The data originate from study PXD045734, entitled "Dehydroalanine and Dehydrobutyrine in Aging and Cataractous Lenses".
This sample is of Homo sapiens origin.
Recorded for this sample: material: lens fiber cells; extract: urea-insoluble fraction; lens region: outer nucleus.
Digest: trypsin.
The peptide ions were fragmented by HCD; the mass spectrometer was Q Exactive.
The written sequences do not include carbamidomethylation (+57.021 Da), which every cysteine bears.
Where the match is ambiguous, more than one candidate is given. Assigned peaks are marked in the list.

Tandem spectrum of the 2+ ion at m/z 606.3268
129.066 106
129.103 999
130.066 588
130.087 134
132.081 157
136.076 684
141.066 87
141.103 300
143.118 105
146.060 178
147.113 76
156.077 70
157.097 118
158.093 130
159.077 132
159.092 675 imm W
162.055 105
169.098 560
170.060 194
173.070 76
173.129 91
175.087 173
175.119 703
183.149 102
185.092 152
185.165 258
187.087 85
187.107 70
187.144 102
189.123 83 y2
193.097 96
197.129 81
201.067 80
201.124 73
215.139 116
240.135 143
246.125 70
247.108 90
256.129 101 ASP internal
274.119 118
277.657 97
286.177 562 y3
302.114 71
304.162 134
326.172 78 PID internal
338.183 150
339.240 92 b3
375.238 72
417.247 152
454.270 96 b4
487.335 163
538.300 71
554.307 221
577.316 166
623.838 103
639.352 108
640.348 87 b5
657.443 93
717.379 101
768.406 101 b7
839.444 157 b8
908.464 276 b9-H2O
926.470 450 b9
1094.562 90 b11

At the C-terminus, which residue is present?
Valine, V.

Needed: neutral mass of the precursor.
First m/z − 1.00728, then × 2: 1210.639 Da.

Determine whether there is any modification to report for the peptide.
No, there is none to report.

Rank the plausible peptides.
KPIDWGAASPAV
Confidence: 0.99

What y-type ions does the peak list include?
y2 and y3.